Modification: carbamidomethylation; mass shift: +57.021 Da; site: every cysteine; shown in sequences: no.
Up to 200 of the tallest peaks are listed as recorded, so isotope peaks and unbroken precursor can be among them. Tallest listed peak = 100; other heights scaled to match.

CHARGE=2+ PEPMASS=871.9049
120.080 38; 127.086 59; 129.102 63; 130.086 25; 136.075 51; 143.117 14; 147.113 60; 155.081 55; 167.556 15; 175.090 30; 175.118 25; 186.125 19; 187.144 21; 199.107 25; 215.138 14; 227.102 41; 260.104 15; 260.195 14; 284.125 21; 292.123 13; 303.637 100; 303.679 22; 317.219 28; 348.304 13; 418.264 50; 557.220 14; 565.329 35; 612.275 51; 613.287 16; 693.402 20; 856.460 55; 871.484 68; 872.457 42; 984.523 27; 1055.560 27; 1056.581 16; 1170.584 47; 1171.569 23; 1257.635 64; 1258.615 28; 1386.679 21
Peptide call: MAGPESDAQYQFTGIK (99%)
Modifications: none
Precursor mass error: -1.7 ppm
Source protein: ATP synthase F(0) complex subunit k, mitochondrial (ATP5MK, Q96IX5)
Species: Homo sapiens
Measured neutral mass: 1741.795 Da
Labelled peaks:
147.113 → y1
260.195 → y2
317.219 → y3
418.264 → y4
565.329 → y5
693.402 → y6
856.460 → y7
984.523 → y8
1055.560 → y9
1170.584 → y10
1257.635 → y11
1386.679 → y12
260.104 → b3
129.102 → y1-H2O
130.086 → y1-NH3
175.090 → a2
127.086 → internal GP-CO
155.081 → internal GP
199.107 → internal PE-CO
227.102 → internal PE
284.125 → internal GPE
120.080 → immonium F
136.075 → immonium Y

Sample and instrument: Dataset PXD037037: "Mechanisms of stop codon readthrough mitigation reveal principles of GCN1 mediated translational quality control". The study's record names Caenorhabditis elegans and Homo sapiens. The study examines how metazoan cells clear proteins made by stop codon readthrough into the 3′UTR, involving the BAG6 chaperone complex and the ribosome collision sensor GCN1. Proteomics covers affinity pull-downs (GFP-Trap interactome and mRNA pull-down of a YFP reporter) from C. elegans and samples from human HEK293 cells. enzyme=trypsin. Acquisition: HCD on Q Exactive HF.